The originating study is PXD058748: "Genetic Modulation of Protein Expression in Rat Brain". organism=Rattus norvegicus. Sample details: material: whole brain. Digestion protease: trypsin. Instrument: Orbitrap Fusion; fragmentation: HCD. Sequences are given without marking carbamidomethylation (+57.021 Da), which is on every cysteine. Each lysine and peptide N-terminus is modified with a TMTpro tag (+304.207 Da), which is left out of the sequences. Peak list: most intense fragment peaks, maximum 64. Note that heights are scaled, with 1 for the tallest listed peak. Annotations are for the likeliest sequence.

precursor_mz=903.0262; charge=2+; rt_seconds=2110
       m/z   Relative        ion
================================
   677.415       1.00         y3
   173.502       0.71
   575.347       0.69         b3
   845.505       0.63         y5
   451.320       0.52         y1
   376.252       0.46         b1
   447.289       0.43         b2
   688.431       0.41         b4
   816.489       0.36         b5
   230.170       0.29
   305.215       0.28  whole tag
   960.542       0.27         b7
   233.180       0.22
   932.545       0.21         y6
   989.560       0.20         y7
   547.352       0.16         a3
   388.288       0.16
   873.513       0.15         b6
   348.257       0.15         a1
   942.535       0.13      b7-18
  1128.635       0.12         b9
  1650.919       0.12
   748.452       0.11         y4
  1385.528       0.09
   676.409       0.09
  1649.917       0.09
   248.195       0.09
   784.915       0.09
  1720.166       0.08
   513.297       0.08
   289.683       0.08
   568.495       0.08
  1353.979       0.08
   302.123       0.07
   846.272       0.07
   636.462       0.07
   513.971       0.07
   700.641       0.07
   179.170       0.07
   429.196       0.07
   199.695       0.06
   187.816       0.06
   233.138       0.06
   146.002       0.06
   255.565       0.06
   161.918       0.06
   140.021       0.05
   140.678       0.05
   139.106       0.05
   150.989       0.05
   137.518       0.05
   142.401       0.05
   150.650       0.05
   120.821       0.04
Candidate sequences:
1. AAQLQGSPAPEK, 0.99
PTMs: only the fixed ones | Formula: C67[13C]14H135N17[15N]4O24 | Calculated mass: 1804.0340 Da | Error: +2.1 ppm | Explained intensity: 64% | Cleavages seen: 10 of 11 | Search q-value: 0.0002 | From protein: Nuclear mitotic apparatus protein 1 (Numa1, F1LW91) | Taxon: Rattus norvegicus | Order not fixed by the main ion series: P10-E11